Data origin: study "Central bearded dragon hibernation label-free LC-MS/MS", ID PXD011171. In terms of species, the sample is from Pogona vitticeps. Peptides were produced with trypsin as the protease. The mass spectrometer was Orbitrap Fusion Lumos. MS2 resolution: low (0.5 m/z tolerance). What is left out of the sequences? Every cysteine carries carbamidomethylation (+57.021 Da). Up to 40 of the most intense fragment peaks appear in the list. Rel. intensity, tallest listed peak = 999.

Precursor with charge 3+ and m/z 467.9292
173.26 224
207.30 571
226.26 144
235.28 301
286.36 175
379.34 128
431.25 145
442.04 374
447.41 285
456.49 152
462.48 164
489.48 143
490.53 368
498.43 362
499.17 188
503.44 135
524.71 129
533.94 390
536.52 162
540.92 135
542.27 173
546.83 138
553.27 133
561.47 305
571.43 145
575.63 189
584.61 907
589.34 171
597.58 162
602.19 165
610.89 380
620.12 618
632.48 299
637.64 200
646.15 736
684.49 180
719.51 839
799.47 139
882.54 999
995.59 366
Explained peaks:
490.53 y4
561.47 y5
632.48 y6
719.51 y7
882.54 y8
442.04 y8(2+)
995.59 y9
498.43 y9(2+)
533.94 y10(2+)
584.61 y11(2+)
620.12 y12(2+)
235.28 b2
489.48 y9-H2O(2+)
575.63 y11-H2O(2+)
207.30 a2
Top candidate: YATALYSAASKKK - very strong
Modifications: none
Molecular formula: C64H104N16O19
Monoisotopic mass: 1400.7664 Da
Error: -0.4 ppm
Explained intensity: 59%
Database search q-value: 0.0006
Protein: Oligomycin sensitivity conferral protein (ATP5PO, A0ABM5FXS5)
Location: 39-51
Organism: Pogona vitticeps
Precursor neutral mass: 1400.766 Da
Stretches of unproven order: S10-K13